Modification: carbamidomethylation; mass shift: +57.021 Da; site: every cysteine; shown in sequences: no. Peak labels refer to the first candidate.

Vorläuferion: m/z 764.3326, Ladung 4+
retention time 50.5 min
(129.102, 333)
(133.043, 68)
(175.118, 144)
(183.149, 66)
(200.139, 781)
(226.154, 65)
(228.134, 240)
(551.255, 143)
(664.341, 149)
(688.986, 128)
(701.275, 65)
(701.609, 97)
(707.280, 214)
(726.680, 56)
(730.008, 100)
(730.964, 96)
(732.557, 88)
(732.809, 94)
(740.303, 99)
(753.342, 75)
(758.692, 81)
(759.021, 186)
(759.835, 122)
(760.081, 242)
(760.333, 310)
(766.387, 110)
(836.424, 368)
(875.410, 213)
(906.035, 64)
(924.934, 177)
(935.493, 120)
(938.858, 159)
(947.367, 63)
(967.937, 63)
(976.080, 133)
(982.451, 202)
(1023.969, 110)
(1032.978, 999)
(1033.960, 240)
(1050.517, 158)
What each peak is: 175.118: y1 +R, 551.255: y4 +NFD, 664.341: y5 +L, 836.424: y7 +AT, 935.493: y8 +V, 1050.517: y9 +D, 967.937: y17 2+, 906.035: y23 3+, 976.080: y25 3+ +PL, 226.154: b2 +KP, 938.858: b16 2+, 707.280: b18 3+ +KD, 740.303: b19 3+ +V, 759.835: precursor-H2O 4+, 760.081: precursor-NH3 4+, 133.043: imm C(cam), 760.333: precursor-NH3 4+ iso1
Sequences that fit:
#1 KPLEATCCCGGHDTCEKDVATLNFDR, probability 0.90
Modifications: only the fixed ones
Monoisotopic mass: 3053.3100 Da
Explained intensity: 36%
Protein match: Methylmalonyl-CoA mutase small subunit (mutA, A0A414LG78)
Observed mass: 3053.301 Da
Stretches of unproven order: E4-C9, G10-E16, A20-T21, N23-D25

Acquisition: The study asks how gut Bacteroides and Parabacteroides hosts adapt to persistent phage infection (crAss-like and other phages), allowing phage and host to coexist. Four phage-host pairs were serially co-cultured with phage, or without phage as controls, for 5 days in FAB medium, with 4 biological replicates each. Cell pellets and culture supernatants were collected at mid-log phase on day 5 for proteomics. The digestion used trypsin. How were the spectra acquired? On Orbitrap Exploris 480, using HCD.